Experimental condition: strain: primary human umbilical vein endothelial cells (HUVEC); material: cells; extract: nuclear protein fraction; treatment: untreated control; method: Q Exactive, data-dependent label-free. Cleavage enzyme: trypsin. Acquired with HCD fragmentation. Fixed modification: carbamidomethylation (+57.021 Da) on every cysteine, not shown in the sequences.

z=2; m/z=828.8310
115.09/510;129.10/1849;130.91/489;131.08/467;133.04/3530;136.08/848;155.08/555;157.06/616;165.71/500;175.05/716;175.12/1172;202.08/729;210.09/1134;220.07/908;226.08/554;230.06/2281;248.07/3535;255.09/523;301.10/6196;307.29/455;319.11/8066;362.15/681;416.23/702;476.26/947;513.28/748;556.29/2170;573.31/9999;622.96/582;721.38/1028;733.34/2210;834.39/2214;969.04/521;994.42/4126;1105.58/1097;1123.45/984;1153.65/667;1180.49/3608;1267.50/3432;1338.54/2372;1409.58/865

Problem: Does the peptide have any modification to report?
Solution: The answer is no.

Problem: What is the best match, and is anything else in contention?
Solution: {"CSAASGECTCPPGFR": "99%"}

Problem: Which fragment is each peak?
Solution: 133.04 a1 | 155.08 int. PG | 175.12 y1 | 220.07 a2 | 230.06 b2-18 | 248.07 b2 | 301.10 b3-18 | 319.11 b3 | 476.26 y4 | 556.29 y5-17 | 573.31 y5 | 733.34 y6 | 834.39 y7 | 994.42 y8 | 1123.45 y9 | 1180.49 y10 | 1267.50 y11 | 1338.54 y12 | 1409.58 y13

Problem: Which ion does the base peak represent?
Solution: The ion y5 gives the peak at m/z 573.31; it corresponds to the last 5 residues (PPGFR), charge 1+.